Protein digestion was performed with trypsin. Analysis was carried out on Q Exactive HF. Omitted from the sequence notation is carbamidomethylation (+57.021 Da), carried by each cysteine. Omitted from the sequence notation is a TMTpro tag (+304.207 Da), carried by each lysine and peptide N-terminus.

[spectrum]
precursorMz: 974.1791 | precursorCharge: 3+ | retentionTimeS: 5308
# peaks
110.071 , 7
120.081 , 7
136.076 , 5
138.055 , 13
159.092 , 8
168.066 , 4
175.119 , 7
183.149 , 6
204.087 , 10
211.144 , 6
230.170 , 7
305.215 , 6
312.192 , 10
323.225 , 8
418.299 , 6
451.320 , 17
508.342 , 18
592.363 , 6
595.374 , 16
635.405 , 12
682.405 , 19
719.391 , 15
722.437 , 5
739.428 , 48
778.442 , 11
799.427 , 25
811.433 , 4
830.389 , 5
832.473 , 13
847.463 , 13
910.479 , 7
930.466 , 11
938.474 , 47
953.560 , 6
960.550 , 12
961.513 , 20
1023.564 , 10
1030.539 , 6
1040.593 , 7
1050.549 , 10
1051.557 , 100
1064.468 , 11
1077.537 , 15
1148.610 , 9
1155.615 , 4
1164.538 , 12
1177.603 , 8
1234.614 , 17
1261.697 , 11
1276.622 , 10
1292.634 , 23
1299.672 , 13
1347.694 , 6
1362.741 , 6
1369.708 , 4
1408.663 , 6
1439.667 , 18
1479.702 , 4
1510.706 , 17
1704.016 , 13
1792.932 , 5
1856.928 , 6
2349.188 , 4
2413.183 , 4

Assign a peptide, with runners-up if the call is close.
{"LSSWCIPLTSTAGSDSTLGSSGK": "99%"}

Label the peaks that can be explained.
b(6) (1051.56) | y(5) (739.43) | b(5) (938.47) | y(4) (682.41) | y(2) (508.34) | y(1) (451.32) | y(3) (595.37) | y(11) (1299.67) | b(8) (1261.70) | b(4) (778.44) | int(PLT) (312.19) | y(8)-NH3 (1023.56) | b(7) (1148.61) | immonium W (159.09) | y(8) (1040.59) | a(5) (910.48) | int(IP) (211.14) | b(3) (592.36) | b(1) (418.30) | int(IP-CO) (183.15) | y(7) (953.56) | whole tag (305.22) | b(9) (1362.74) | y(9) (1155.62) | b(21) (2413.18)
Further peaks fit a co-eluting peptide: ELHDMFVDM(ox)AMLVESQGEMIDR (3+, m/z 972.79): y(1) (175.12) | b(4) (799.43) | b(5) (930.47) | y(9) (1064.47) | b(6) (1077.54) | y(11) (1276.62)